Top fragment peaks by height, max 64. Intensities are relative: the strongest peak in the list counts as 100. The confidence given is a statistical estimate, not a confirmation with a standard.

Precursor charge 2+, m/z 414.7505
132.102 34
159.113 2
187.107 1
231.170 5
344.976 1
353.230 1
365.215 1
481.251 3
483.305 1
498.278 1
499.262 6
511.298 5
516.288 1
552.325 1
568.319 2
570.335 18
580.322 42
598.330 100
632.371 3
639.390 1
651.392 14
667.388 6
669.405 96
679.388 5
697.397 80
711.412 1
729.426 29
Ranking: {"VPRSASVL": 0.99}
Error: -0.1 ppm
Explained intensity: 93%
Backbone bonds with an ion: 6 of 7
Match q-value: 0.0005
Source protein: Transmembrane emp24 domain-containing protein 3 (TMED3, Q9Y3Q3)
Ion assignments: y1 +L at 132.102, y2 +V at 231.170, y6 at 632.371, y7 +P at 729.426, y7^2+ at 365.215, b3 +VPR at 353.230, b5 +SA at 511.298, b6 +S at 598.330, b7 +V at 697.397, y7-H2O at 711.412, b6-H2O at 580.322, b7-H2O at 679.388, a5 at 483.305, a6 at 570.335, a7 at 669.405, internal SV-CO at 159.113, internal SV at 187.107, internal PRSAS at 499.262

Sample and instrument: The biological source of the sample is Homo sapiens. Sample details: strain: C1R.B*07:02; material: B-lymphoblastoid cells; genotype: transfected with HLA-B*07:02; treatment: uninfected; extract: HLA class I peptides immunopurified with W6/32 antibody; fraction: pool 2. Take into account that no protease digestion was applied to these peptides. The instrument in this experiment was Q Exactive.